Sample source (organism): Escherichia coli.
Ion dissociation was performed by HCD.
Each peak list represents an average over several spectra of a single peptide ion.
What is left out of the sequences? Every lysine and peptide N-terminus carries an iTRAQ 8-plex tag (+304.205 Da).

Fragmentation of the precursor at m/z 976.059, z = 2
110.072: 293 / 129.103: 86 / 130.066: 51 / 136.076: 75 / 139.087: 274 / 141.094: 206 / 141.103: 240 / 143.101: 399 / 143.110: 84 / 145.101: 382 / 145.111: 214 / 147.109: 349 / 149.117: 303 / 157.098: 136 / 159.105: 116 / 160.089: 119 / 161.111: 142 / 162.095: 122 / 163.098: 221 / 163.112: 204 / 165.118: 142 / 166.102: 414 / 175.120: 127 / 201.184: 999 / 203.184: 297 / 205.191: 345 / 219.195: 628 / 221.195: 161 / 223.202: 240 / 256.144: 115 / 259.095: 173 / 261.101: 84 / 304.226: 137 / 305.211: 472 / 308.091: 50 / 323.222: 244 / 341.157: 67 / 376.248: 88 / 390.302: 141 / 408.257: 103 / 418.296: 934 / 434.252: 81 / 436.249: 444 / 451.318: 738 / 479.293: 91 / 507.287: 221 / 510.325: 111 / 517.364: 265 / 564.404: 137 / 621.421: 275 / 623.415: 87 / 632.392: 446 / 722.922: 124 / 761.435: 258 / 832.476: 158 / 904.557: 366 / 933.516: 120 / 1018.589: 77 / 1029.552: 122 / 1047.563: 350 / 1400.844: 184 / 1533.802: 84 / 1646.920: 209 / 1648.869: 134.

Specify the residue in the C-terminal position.
Lysine, i.e. K.

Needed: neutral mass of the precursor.
1950.103 Da [(m/z − 1.00728) × 2].

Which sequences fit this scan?
IVDEATNPWGIK
Confidence in the match: near certain
Other possibilities: none found

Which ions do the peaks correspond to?
305.211 (intact tag) | 341.157 (internal PWG) | 390.302 (a1) | 418.296 (b1) | 451.318 (y1) | 517.364 (b2) | 564.404 (y2) | 621.421 (y3) | 632.392 (b3) | 761.435 (b4) | 832.476 (b5) | 904.557 (y5) | 933.516 (b6) | 1018.589 (y6) | 1029.552 (b7-H2O) | 1047.563 (b7)

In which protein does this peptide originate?
Protein QmcA (qmcA, P0AA53), residues 142 to 153.

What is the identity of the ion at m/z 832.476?
At m/z 832.476: b5, corresponding to the first 5 residues (IVDEA), charge 1+.

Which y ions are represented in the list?
y1, y2, y3, y5 and y6.